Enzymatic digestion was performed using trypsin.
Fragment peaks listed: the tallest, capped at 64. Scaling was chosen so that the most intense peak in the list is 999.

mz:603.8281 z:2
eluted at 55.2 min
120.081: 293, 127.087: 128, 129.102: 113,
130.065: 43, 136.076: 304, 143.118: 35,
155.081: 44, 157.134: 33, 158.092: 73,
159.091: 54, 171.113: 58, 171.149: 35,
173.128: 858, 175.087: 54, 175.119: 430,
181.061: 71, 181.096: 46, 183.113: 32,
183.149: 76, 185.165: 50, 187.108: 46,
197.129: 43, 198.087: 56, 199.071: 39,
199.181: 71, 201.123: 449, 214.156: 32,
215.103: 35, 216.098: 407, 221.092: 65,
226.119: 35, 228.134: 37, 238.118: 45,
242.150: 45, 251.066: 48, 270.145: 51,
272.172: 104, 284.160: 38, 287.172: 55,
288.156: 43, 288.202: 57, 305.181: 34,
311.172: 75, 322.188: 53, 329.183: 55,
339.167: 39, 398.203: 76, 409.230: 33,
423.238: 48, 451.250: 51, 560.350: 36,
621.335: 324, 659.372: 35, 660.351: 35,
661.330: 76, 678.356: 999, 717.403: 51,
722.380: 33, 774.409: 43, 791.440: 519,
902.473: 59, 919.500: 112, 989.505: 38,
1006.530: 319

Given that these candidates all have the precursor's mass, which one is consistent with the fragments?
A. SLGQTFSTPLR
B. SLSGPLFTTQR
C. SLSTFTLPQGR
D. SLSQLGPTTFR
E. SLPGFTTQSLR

D = SLSQLGPTTFR. Series b and y, matched ions: 5 for A, 5 for B, 5 for C, 11 for D and 4 for E.

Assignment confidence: 99%
Marked peaks: y6 at 678.36; a2 at 173.13; y7 at 791.44; b2 at 201.12; y1 at 175.12; SQ internal at 216.10; y5 at 621.34; y9 at 1006.53; F immonium at 120.08; GP-CO internal at 127.09; y8 at 919.50; b4-H2O at 398.20; y6-NH3 at 661.33; y5^2 at 311.17; y1-NH3 at 158.09; y8-NH3 at 902.47; LG internal at 171.11; SQ-H2O internal at 198.09; LSQ internal at 329.18; y2 at 322.19; b3-H2O at 270.15; y8-H2O^2 at 451.25; y3 at 423.24; QL internal at 242.15; GP internal at 155.08; b3 at 288.16; y7-NH3 at 774.41; y9-NH3 at 989.51; LG-CO internal at 143.12; y6-H2O at 660.35; QL-CO internal at 214.16; b2-H2O at 183.11